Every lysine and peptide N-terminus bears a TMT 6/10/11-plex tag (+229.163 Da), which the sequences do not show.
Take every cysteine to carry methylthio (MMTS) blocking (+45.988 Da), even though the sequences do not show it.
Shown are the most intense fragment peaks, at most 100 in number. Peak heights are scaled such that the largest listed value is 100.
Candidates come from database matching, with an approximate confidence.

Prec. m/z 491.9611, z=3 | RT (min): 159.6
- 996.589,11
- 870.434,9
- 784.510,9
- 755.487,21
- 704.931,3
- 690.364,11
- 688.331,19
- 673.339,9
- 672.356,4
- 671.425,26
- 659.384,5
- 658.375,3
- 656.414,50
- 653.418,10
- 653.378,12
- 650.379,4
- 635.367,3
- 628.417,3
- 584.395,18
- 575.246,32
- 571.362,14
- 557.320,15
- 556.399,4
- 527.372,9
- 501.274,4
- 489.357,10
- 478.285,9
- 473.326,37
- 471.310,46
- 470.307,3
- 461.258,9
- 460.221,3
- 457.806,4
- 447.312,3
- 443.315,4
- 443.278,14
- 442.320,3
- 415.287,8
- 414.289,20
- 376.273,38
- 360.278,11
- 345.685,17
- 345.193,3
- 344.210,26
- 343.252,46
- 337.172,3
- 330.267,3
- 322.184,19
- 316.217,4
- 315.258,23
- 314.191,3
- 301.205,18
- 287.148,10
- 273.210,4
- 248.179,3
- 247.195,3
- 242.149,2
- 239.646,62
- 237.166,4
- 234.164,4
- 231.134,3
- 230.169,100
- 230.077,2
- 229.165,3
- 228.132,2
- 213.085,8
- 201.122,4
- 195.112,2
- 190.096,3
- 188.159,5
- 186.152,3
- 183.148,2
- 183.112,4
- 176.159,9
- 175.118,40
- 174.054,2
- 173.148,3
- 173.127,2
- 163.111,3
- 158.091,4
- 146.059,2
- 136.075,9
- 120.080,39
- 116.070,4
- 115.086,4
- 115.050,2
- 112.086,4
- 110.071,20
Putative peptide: LQLSLPDFRR, high, 99%
PTMs: only the fixed ones; Cleavages seen: 7 of 9; Precursor neutral mass: 1472.861 Da; Order not fixed by the main ion series: P6-D7, F8-R9
Identified fragments:
230.169 → cleaved tag
239.646 → y_3^2
471.310 → b_2
343.252 → b_1
175.118 → y_1
120.080 → Imm-F
671.425 → b_4
315.258 → a_1
584.395 → b_3
345.685 → y_5^2
996.589 → b_7
690.364 → y_5
653.418 → b_4-H2O
673.339 → y_5-NH3
478.285 → y_3
461.258 → y_3-NH3
784.510 → b_5
672.356 → y_5-H2O
443.315 → a_2
158.091 → y_1-NH3
650.379 → b_9^2
556.399 → a_3
112.086 → Imm-R-NH3
231.134 → y_3-NH3^2
314.191 → y_2-NH3
337.172 → y_5-NH3^2

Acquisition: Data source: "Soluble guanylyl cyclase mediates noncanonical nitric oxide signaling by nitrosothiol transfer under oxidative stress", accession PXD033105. The study covers Mus musculus and Rattus norvegicus. Enzyme used for proteolysis: trypsin. Acquisition was done on Q Exactive HF.